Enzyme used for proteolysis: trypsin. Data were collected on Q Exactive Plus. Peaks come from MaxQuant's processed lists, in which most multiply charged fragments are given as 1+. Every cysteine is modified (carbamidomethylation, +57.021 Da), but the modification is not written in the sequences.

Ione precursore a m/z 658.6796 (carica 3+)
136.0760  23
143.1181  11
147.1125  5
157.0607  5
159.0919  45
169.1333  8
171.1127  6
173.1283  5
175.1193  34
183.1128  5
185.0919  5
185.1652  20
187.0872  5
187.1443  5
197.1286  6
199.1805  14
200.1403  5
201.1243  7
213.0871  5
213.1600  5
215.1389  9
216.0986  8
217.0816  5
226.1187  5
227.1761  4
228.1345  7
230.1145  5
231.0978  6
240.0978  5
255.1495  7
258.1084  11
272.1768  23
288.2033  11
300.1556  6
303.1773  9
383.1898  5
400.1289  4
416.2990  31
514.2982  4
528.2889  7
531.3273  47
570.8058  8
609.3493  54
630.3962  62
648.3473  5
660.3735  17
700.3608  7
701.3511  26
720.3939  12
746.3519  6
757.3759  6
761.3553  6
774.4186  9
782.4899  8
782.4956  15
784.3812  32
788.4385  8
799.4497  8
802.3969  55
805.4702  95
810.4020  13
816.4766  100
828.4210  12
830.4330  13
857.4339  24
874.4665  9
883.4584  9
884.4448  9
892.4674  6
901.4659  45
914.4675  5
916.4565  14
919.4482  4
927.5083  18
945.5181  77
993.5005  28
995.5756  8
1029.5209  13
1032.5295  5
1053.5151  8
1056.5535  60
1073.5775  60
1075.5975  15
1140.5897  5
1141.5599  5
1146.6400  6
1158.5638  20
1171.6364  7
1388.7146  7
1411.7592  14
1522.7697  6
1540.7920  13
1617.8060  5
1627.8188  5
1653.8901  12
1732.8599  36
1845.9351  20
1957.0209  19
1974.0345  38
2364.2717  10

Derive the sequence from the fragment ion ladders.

The neutral mass of the precursor (m/z 658.6796, 3+) is 1973.017 Da.

y ladder, starting at 19.018 for water plus a proton, read from the C-terminus:
y1 175.1193: +156.1015 = R
y2 288.2033: +113.0840 = L/I
y3 416.2990: +128.0957 = K
y4 531.3273: +115.0283 = D
y5 630.3962: +99.0689 = V
y6 816.4766: +186.0804 = W
y7 945.5181: +129.0415 = E
y8 1073.5775: +128.0594 = Q
y 1388.7146: +315.1371 = a gap that may be E + W (this step gives no order)
y 1732.8599: +344.1453 = a gap, left open
y 1845.9351: +113.0752 = L/I
From the last y ion to the whole peptide (MH+): 128.09 = K

The b series is read from the N-terminus and starts from a proton (1.007):
b 701.3511: +700.3438 = a gap, left open
b 802.3969: +101.0458 = T
b 901.4659: +99.0690 = V
b 1029.5209: +128.0550 = Q
b 1158.5638: +129.0429 = E

Given the precursor mass, the b ion at 701.3511 and the y ion at 1388.7146 break bonds that are 115.03 apart: D

Sequence with mass gaps: KL<344.1453>DTVQEWVDKLR. Each L may be isoleucine.

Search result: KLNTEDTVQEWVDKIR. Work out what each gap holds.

- NTE: calculated 344.133, observed 344.1453
Whole peptide: calculated 1973.022 Da, measured 1973.017.

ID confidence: near certain
Fragment assignments: 159.0919 imm. W, 173.1283 int TV-CO, 175.1193 y1, 183.1128 int TV-H2O, 200.1403 y3-NH3^2, 201.1243 int TV, 213.0871 int TE-H2O, 216.0986 int NT, 217.0816 int DT, 228.1345 int LN, 230.1145 int QE-CO, 231.0978 int TE, 240.0978 int QE-H2O, 258.1084 int QE, 288.2033 y2, 416.2990 y3, 514.2982 y4-NH3, 528.2889 y8-H2O^2, 531.3273 y4, 630.3962 y5, 701.3511 b6, 784.3812 b7-H2O, 799.4497 y6-NH3, 802.3969 b7, 816.4766 y6, 883.4584 b8-H2O, 884.4448 b8-NH3, 901.4659 b8, 914.4675 y15-H2O^2, 927.5083 y7-H2O, 945.5181 y7, 1029.5209 b9, 1056.5535 y8-NH3, 1073.5775 y8, 1158.5638 b10, 1388.7146 y11, 1732.8599 y14, 1845.9351 y15, 1974.0345 precursor